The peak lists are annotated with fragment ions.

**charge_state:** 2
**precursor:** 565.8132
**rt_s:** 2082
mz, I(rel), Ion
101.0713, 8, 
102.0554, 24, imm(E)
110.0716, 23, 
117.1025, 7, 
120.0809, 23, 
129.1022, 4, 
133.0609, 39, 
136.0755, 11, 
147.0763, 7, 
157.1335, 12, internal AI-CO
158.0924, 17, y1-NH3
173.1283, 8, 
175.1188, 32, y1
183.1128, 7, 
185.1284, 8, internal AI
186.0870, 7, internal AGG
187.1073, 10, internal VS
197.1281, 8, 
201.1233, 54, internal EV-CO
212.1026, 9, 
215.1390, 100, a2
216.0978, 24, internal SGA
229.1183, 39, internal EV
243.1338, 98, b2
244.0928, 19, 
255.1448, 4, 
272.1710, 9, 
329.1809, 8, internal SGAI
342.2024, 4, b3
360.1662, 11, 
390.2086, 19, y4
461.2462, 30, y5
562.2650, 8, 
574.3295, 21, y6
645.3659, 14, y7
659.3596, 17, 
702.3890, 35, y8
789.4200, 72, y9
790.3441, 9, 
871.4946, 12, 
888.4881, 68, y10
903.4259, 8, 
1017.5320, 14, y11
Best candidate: IEVSGAIAGGTR
Estimated probability: 99%
Modifications: none
Monoisotopic mass: 1129.6091 Da
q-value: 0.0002
Source protein: Signal peptide peptidase A. Serine peptidase. MEROPS family S49 (Synpcc7942_1916, Q31LX3)
Observed mass: 1129.612 Da
Order not fixed by the main ion series: G9-T11

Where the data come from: Material from Synechococcus elongatus PCC 7942 = FACHB-805 was analysed. The protein sample was treated with trypsin for digestion. The instrument was Q Exactive.